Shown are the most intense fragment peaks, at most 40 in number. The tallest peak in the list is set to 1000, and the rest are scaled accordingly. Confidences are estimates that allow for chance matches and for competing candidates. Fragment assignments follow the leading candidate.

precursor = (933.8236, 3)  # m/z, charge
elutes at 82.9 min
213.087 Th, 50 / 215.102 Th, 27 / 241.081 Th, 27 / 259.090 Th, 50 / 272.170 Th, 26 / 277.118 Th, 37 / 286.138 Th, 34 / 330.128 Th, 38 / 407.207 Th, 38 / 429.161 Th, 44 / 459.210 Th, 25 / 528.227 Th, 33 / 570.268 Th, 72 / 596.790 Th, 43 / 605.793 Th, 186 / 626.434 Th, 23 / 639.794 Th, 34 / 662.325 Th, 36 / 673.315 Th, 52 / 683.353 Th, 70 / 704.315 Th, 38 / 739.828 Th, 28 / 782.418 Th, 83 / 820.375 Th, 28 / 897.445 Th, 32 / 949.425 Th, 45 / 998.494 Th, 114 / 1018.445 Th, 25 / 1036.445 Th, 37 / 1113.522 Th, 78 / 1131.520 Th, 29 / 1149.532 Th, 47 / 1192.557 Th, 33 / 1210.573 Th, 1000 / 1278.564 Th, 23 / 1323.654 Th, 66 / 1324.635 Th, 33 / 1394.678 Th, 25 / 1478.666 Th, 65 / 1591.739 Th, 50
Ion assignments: y2 +PR (272.17), y5 +LKL (626.43), b2 +VD (215.10), b3 +A (286.14), b6-NH3 (673.32)
Peptide call: VDAYIQEHLLQISEEEEFLKLPR
Confidence: weak
Another precursor seems to contribute: GTKQEEFESIEEALPDTDVLYMTR, charge 3, m/z 934.45; its peaks: y3 (407.21), y4 (570.27), y5 (683.35), y6 (782.42), y7 (897.45), b8 (949.43), y8 (998.49), y9 (1113.52), y10 (1210.57), y11 (1323.65), b13 (1478.67), b14 (1591.74)

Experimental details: The sample was taken from Homo sapiens. Protease for the digest: trypsin. The instrument was Q Exactive HF-X, and the fragmentation method was HCD.